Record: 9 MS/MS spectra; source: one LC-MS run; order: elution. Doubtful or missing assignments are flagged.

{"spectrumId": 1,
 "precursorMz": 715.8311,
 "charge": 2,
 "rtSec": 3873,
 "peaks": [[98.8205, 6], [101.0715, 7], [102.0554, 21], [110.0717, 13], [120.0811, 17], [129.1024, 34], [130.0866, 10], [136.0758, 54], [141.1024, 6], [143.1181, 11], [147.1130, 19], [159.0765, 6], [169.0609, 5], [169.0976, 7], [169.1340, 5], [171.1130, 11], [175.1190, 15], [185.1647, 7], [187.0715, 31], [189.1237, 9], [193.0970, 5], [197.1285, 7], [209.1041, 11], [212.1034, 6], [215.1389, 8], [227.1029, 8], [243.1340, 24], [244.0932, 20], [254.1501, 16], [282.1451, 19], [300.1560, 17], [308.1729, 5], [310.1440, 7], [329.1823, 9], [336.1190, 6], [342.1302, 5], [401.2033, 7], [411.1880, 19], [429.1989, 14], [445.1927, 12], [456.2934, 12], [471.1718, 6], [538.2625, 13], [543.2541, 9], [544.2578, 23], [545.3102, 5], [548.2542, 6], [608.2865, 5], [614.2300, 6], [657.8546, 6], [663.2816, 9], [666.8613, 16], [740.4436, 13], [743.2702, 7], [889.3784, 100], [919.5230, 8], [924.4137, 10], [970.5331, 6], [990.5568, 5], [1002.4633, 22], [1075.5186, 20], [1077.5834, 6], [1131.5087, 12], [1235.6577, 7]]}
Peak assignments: a1 102.0554, y1-18 129.1024, y1-17 130.0866, y1 147.1130, a2 159.0765, b2-18 169.0609, b2 187.0715, b3-18 282.1451, b3 300.1560, internal-PED 342.1302, y3-18 401.2033, b4-18 411.1880, b4 429.1989, y7^2+ 445.1927, internal-PEDE 471.1718, y4 548.2542, internal-PEDEE[Methyl] 614.2300, y5 663.2816, internal-PEDEE[Methyl]E 743.2702, y7 889.3784, y8 1002.4633, y9 1131.5087
Top hit: EGLELPEDEE[Methyl]EK
Reliability: low
Alternatives: EGLELPEDEEE[Methyl]K (low); EGLELPEDE[Methyl]EEK (very low)
These differ only in where the modification sits.

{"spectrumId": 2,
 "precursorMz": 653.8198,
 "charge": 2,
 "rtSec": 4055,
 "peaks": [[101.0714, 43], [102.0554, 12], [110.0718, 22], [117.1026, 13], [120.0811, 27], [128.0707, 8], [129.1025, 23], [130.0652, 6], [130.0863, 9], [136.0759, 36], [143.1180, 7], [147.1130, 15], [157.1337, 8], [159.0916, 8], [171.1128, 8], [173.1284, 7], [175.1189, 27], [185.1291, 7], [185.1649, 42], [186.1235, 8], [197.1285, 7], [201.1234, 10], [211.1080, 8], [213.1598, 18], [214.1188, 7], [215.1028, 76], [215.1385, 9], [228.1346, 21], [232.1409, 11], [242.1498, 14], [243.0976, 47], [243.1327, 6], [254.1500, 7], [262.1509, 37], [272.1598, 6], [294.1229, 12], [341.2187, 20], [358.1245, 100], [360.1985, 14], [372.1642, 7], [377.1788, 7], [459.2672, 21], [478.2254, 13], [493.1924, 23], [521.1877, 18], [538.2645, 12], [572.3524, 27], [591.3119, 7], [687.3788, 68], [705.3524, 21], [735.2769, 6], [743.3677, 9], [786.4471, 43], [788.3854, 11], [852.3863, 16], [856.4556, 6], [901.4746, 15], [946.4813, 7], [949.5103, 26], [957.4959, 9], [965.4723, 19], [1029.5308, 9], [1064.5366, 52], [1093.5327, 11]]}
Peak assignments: imm(Q) 101.0714, imm(E) 102.0554, imm(Y) 136.0759, y1 175.1189, internal-IV-28 185.1649, internal-IV 213.1598, a2 215.1028, internal-VQ 228.1346, y2 232.1409, b2 243.0976, internal-IVQ 341.2187, b3 358.1245, y3 360.1985, y4 459.2672, a4 493.1924, b4 521.1877, y5 572.3524, y6 687.3788, b6 735.2769, y7 786.4471, y8 949.5103, y9 1064.5366
Top hit: [Delta:H(2)C(2)]-SEDYVDIVQGR
Reliability: moderate

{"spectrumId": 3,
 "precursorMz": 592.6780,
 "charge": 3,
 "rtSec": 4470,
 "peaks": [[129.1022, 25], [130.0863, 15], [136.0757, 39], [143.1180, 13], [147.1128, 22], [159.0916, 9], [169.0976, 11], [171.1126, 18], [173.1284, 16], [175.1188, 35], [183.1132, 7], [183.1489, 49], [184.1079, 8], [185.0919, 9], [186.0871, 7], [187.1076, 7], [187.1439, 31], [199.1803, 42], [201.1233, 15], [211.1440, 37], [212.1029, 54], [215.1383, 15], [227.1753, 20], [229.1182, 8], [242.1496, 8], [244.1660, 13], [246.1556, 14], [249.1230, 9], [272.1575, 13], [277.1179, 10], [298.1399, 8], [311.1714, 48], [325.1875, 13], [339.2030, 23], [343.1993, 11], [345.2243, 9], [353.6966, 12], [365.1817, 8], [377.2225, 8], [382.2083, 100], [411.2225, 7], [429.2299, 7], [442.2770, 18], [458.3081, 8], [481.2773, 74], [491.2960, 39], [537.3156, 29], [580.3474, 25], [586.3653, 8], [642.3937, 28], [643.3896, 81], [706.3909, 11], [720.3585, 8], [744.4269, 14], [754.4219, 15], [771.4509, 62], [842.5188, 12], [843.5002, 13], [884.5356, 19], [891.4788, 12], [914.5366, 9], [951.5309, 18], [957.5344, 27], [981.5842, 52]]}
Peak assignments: y1-18 129.1022, y1-17 130.0863, y1 147.1128, b3 242.1496, y9^2+ 491.2960, y11-18^2+ 580.3474, y17-18^2+ 843.5002, y8 884.5356, b10 891.4788, y9 981.5842
Top hit: ALGGDLAPVPSSPQPKLK with an M+1 precursor
Reliability: low

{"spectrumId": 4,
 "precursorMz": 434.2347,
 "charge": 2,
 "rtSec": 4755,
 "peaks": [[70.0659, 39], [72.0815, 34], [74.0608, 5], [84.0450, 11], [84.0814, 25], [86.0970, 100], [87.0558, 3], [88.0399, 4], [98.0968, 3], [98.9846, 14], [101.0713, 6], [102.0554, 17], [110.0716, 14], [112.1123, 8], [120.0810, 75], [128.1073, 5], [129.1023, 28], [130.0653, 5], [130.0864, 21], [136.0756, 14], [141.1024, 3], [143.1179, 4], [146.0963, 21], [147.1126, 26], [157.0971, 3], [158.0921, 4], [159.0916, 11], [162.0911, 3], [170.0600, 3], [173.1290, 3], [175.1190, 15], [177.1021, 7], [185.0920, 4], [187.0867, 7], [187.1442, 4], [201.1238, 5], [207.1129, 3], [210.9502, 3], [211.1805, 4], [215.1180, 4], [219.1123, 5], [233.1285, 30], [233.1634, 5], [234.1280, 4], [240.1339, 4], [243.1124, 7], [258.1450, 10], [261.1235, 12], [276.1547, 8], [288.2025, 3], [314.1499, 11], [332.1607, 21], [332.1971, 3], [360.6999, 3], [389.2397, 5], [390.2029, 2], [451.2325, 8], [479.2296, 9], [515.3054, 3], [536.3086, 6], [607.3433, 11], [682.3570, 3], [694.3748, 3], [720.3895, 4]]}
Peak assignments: imm(E-18) 84.0450, imm(K-17) 84.0814, imm(L/I) 86.0970, imm(E) 102.0554, imm(F) 120.0810, y1-18 129.1023, y1-17 130.0864, a1 146.0963, y1 147.1126, internal-AF 219.1123, a2 233.1285, b2-18 243.1124, y2-18 258.1450, b2 261.1235, y2 276.1547, b3-18 314.1499, b3 332.1607, internal-AFL 332.1971, y3 389.2397, internal-FLE 390.2029, a4 451.2325, b4 479.2296, y4 536.3086, y5 607.3433, y6 694.3748
Top hit: [Delta:H(2)C(2)]-FSAFLEK
Reliability: high
Precursor error: +1.2 ppm | Residues the ladder does not order: none

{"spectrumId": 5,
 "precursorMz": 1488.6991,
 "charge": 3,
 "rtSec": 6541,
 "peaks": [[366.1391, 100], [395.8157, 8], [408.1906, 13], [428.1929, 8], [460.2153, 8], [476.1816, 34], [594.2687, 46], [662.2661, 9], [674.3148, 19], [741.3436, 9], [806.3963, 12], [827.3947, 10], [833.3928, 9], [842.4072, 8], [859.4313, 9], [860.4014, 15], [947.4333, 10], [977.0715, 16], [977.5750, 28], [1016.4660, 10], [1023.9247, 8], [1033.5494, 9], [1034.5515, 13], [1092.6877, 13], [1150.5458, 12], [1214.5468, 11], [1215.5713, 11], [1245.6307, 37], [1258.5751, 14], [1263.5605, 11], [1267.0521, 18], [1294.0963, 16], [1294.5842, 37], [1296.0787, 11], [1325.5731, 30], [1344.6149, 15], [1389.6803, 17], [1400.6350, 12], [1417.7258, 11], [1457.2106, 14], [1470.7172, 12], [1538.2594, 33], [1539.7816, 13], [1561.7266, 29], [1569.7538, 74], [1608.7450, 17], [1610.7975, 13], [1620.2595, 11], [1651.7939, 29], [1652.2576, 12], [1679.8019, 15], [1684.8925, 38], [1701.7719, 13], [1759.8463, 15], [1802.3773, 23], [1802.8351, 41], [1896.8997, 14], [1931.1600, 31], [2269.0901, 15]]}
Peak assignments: y3 408.1906, b4-18 428.1929, internal-SC[Carbamidomethyl]LD 476.1816, y4 594.2687, b6 674.3148, b7 860.4014, b8 947.4333, b9-18 1016.4660, y9 1033.5494, y9 isotope 1034.5515, y11 1245.6307, y22^2+ 1258.5751, y23^2+ 1294.0963, b11 1325.5731, y28^2+ 1569.7538, y15 1679.8019, b15-18 1759.8463
Top hit: VVSC[Carbamidomethyl]LDWSSQYPELLVASYNNNEDAPHEPDGVALVWNM[Oxidation]K with an M+1 precursor
Reliability: very low
Alternatives: VVSC[Carbamidomethyl]LDWSSQYPELLVASYNNN[Deamidated]EDAPHEPDGVALVWNM[Oxidation]K (very low); VVSC[Carbamidomethyl]LDWSSQYPELLVASYN[Deamidated]NNEDAPHEPDGVALVWNM[Oxidation]K (very low); VVSC[Carbamidomethyl]LDWSSQYPELLVASYNN[Deamidated]NEDAPHEPDGVALVWNM[Oxidation]K (very low)

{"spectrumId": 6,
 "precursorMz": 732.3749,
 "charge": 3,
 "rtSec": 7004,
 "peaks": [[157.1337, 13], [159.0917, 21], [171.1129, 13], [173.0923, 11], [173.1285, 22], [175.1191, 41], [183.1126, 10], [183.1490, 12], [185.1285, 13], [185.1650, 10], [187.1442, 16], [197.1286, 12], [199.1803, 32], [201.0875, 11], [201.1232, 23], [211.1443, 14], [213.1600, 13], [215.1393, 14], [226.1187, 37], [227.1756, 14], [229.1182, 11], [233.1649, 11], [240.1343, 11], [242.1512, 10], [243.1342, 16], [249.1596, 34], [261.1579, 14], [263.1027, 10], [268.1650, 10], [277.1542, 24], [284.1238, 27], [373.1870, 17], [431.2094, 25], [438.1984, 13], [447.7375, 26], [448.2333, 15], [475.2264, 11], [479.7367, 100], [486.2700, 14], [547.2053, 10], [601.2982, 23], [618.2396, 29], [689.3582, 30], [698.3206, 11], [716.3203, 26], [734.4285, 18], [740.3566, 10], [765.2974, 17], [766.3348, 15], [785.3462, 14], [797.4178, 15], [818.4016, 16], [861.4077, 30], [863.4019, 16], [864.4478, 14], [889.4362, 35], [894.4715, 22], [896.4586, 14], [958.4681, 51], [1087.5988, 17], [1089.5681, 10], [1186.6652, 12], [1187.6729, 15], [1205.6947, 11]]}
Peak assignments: a2 199.1803, b2 227.1756, y2 261.1579, internal-PQF 373.1870, y7^2+ 431.2094, internal-PPQD 438.1984, y8-64^2+ 447.7375, y8^2+ 479.7367, internal-LPQF 486.2700, internal-PQFLD 601.2982, internal-PPQDIM[Oxidation] 698.3206, internal-PQFLDD 716.3203, y7-64 797.4178, y7 861.4077, y14-17^2+ 863.4019, y8-64 894.4715, y8 958.4681, b9 1089.5681
Top hit: ILPQFLDDFFPPQDIM[Oxidation]NK with an M+1 precursor
Reliability: moderate

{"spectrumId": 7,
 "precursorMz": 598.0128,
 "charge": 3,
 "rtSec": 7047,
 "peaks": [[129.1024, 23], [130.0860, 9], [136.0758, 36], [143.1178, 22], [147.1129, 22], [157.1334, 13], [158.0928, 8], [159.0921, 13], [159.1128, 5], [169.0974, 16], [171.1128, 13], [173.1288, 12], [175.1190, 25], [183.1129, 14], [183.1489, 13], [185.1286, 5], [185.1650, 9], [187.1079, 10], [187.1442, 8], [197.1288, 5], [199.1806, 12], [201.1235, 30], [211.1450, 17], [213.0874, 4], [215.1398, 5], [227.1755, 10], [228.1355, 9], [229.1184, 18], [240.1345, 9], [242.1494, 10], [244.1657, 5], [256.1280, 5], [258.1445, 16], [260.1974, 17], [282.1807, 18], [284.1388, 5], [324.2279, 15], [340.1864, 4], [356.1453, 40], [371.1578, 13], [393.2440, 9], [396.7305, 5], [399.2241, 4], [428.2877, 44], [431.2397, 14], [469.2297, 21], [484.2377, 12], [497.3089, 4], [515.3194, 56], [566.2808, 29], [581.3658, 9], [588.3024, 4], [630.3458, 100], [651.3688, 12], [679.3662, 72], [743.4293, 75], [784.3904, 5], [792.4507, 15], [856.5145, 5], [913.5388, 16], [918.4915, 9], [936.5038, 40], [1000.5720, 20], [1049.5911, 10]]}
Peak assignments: no assignments
Top hit: unknown

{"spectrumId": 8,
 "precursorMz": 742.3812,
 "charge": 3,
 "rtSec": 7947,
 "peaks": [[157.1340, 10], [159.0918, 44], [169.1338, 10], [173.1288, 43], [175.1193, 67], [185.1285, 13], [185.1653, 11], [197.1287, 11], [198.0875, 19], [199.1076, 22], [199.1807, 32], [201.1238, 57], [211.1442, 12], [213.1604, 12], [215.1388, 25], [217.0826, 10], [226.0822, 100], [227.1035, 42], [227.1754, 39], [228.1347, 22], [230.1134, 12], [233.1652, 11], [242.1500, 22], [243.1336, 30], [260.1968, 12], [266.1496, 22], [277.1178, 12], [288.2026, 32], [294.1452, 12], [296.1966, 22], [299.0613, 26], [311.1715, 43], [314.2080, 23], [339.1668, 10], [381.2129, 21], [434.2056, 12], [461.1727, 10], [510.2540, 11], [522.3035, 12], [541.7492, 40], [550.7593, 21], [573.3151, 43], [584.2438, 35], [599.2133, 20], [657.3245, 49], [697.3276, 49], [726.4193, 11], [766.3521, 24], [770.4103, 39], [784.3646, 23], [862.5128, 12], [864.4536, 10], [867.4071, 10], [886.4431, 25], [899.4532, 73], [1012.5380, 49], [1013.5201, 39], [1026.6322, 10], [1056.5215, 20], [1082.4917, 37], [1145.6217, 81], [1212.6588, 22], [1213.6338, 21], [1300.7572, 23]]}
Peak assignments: internal-SLI-18 296.1966, internal-SLI 314.2080, y3 381.2129, b7-18^2+ 434.2056, y4 510.2540, b9-18^2+ 541.7492, b9^2+ 550.7593, b4 584.2438, y5 657.3245, b5 697.3276, b6-18 766.3521, y6 770.4103, b6 784.3646, b7-18 867.4071, y7 899.4532, y8 1012.5380, b9-18 1082.4917, y10 1212.6588
Top hit: [Delta:H(2)C(2)]-YHEQLSTQSLIELFESFK
Reliability: moderate

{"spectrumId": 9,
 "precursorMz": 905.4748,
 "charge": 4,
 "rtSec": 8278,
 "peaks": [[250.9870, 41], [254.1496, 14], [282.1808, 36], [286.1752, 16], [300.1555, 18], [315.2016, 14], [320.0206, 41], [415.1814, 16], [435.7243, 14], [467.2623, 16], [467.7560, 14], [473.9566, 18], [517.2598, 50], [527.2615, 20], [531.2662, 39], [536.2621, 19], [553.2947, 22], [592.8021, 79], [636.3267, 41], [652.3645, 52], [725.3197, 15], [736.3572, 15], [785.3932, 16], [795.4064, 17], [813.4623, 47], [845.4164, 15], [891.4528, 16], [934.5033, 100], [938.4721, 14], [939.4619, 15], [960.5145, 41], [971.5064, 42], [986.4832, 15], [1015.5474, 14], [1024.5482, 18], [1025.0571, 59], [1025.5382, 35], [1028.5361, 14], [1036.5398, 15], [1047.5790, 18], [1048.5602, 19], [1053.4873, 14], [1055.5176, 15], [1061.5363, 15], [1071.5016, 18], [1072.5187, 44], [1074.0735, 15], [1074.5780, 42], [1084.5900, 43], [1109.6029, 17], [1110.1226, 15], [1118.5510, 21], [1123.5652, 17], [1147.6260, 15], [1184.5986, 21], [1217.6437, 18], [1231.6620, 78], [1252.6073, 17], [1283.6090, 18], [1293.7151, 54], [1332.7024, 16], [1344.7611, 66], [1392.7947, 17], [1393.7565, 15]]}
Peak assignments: internal-EAV 300.1555, internal-DADL 415.1814, y7^2+ 467.7560, b5-17 536.2621, b5 553.2947, b6 652.3645, y7 934.5033, b9-18 939.4619, y16^2+ 960.5145, y17-18^2+ 1015.5474, y17^2+ 1024.5482, y17^2+ isotope 1025.0571, y8 1047.5790, b10-18 1053.4873, b10 1071.5016, y18^2+ 1074.0735, y18^2+ isotope 1074.5780, y19^2+ 1109.6029, b11 1184.5986, y21^2+ 1217.6437, y10 1293.7151, y11 1392.7947
Top hit: LPENVVAM[Oxidation]SNLSEAVQDADLLVFVIPHQFIHR with an M+1 precursor
Reliability: high
Chemical formula: C163H257N43O48S | Residues the ladder does not order: L1-V5, A7-N10, S12-E13, D17-L21, F23-V24, P26-R32

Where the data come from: Sample source (organism): Homo sapiens. Digestion: trypsin. The fragmentation method was HCD, and the measurements were made on Q Exactive Plus.